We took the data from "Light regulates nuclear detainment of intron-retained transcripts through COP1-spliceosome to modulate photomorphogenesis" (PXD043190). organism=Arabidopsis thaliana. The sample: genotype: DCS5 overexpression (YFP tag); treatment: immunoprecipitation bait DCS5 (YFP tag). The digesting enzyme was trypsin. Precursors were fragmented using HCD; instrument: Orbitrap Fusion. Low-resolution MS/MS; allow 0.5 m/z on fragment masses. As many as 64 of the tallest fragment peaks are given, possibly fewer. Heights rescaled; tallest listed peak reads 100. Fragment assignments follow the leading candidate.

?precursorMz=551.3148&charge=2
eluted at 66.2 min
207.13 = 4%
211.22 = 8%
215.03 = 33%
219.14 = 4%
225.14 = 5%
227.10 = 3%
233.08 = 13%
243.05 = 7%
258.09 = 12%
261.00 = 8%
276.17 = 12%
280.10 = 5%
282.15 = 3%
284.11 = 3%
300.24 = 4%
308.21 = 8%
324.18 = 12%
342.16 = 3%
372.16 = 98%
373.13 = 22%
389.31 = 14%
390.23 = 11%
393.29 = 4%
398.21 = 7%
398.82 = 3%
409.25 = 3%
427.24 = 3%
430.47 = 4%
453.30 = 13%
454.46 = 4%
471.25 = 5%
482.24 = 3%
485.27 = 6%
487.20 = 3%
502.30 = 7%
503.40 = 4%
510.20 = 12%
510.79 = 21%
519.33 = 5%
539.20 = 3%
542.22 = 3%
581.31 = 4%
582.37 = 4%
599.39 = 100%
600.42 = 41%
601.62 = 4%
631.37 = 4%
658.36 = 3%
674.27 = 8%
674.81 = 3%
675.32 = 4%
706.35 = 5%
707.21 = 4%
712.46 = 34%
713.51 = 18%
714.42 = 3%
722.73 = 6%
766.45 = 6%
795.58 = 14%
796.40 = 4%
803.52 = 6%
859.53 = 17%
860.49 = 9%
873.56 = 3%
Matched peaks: y2+ at 276.17; y3+ at 389.31; y4+ at 502.30; y5+ at 599.39; y6+ at 712.46; y7+ at 859.53; b3+ at 390.23; y2-H2O+ at 258.09; y5-H2O+ at 581.31; b2-H2O+ at 225.14; b3-H2O+ at 372.16; a2+ at 215.03; b3-H2O+ iso1 at 373.13; y7+ iso1 at 860.49
Suggested sequence: ELM(+15.99)LPLLEK [confident, 99%]
Formula: C50H88N10O15S | Calculated mass: 1100.6151 Da | Precursor error: -0.1 ppm | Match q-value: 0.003 | Observed mass: 1100.615 Da | Specificity: one end was not made by the enzyme | Stretches of unproven order: E1-L2, E8-K9